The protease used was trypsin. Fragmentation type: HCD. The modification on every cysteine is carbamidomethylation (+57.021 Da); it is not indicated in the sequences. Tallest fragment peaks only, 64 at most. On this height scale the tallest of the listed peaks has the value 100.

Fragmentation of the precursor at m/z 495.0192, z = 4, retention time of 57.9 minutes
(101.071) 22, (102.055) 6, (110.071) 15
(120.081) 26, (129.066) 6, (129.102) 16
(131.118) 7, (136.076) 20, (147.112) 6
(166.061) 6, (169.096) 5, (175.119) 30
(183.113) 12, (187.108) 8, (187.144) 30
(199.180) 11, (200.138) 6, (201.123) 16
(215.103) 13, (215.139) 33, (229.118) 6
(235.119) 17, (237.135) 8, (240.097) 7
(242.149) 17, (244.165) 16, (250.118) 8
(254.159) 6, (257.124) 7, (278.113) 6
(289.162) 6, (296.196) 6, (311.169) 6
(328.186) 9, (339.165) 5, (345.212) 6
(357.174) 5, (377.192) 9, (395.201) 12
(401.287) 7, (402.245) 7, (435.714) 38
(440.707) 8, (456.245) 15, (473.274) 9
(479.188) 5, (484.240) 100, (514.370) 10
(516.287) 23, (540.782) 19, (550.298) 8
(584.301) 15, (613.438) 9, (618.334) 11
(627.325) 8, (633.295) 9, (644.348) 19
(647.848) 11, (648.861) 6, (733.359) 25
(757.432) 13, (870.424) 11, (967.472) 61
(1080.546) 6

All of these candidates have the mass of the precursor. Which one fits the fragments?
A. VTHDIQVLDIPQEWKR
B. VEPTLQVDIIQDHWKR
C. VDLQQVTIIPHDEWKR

Answer: C
Matching b and y ions: 3 for A, 2 for B and 13 for C.

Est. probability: 0.99
Explained peaks:
y7++: 484.240
y7: 967.472
y6++: 435.714
int(TI): 215.139
y1: 175.119
int(TI-CO): 187.144
y5: 733.359
immonium Q: 101.071
y8++: 540.782
int(PH): 235.119
int(LQ): 242.149
int(VT): 201.123
immonium H: 110.071
b4: 456.245
b5: 584.301
b2: 215.103
int(VT-H2O): 183.113
y6: 870.424
y4: 618.334
y10++: 647.848
b3: 328.186
a2: 187.108
int(QQ): 257.124
immonium E: 102.055
int(DL): 229.118
int(DLQ): 357.174
int(PHDE): 479.188